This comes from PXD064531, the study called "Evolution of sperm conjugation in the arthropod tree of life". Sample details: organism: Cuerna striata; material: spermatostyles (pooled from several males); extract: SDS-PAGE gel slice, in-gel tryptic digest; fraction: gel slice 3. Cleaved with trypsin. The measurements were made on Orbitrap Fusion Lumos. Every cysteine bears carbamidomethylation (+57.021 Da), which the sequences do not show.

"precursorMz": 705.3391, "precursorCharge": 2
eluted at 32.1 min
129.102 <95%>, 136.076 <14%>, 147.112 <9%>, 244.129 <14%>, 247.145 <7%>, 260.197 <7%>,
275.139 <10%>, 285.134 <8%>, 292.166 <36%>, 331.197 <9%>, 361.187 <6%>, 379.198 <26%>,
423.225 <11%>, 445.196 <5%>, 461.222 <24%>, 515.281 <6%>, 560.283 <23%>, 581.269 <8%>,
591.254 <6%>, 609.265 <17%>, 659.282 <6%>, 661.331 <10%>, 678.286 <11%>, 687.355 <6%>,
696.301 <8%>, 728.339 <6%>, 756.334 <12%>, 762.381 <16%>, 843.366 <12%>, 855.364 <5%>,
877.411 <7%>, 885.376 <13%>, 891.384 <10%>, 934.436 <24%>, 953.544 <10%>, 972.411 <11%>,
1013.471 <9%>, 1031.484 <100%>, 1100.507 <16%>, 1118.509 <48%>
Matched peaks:
- y1-H2O, 129.102
- imm Y, 136.076
- y1, 147.112
- b2-NH3, 275.139
- internal-HF, 285.134
- b2, 292.166
- b3-H2O, 361.187
- b3, 379.198
- y3, 423.225
- y4, 560.283
- internal-PGDTTH, 609.265
- y5, 661.331
- y6, 762.381
- y7, 877.411
- y8, 934.436
- y9-H2O, 1013.471
- y9, 1031.484
- y10-H2O, 1100.507
- y10, 1118.509
Putative peptide: YKSPGDTTHFEK (0.99)
Mods: none | Elemental formula: C63H92N16O21 | Monoisotopic mass: 1408.6623 Da | Precursor mass error: +1.0 ppm | Share of listed intensity explained: 71% | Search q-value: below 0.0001 | Source protein: Protein kinase domain-containing protein (g.16810, A0A1B6EMR9) | Position in protein: 343-354 | Precursor neutral mass: 1408.664 Da